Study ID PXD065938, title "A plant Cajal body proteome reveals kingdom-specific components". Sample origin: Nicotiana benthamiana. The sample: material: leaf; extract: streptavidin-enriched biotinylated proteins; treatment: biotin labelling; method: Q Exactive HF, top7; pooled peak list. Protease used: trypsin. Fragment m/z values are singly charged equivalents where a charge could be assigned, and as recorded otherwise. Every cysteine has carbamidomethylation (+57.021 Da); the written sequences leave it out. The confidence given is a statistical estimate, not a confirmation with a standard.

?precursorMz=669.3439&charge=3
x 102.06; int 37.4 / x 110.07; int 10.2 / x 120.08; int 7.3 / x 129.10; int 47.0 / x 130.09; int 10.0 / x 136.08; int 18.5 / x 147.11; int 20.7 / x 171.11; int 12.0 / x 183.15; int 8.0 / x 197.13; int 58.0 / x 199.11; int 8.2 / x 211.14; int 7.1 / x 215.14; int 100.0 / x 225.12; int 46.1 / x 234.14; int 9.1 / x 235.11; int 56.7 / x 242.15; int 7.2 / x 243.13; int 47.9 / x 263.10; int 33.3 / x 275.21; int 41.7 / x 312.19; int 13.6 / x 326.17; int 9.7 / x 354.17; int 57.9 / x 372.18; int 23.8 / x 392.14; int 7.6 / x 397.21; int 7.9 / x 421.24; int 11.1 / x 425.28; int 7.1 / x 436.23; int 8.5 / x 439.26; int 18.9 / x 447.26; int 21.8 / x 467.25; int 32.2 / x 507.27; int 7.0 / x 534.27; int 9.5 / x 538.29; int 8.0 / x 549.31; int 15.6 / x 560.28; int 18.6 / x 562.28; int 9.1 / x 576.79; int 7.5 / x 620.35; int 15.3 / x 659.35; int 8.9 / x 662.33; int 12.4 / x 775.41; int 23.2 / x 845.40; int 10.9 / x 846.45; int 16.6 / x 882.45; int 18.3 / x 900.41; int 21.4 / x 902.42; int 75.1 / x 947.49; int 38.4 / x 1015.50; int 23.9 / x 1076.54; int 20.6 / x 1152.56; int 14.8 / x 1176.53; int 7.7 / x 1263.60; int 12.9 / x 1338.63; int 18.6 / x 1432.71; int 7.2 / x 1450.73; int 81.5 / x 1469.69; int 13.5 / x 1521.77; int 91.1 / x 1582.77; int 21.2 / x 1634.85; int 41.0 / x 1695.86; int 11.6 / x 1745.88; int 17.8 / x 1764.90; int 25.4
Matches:
- ELELAGIQHIGGPEDGDKK (99%)
Theoretical neutral mass: 2005.0116 Da
Share of listed intensity explained: 62%
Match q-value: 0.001
Explained peaks: 147.11 = y1, 275.21 = y2, 447.26 = y4, 562.28 = y5, 845.40 = y8, 902.42 = y9, 1015.50 = y10, 1152.56 = y11, 576.79 = y11++, 1450.73 = y14, 1521.77 = y15, 1634.85 = y16, 882.45 = y17++, 243.13 = b2, 372.18 = b3, 129.10 = y1-H2O, 130.09 = y1-NH3, 1263.60 = y12-NH3, 1432.71 = y14-H2O, 1745.88 = y17-H2O, 225.12 = b2-H2O, 354.17 = b3-H2O, 467.25 = b4-H2O, 538.29 = b5-H2O, 102.06 = a1, 215.14 = a2, 171.11 = int GI, 242.15 = int IQ, 436.23 = int GIQH, 110.07 = immonium H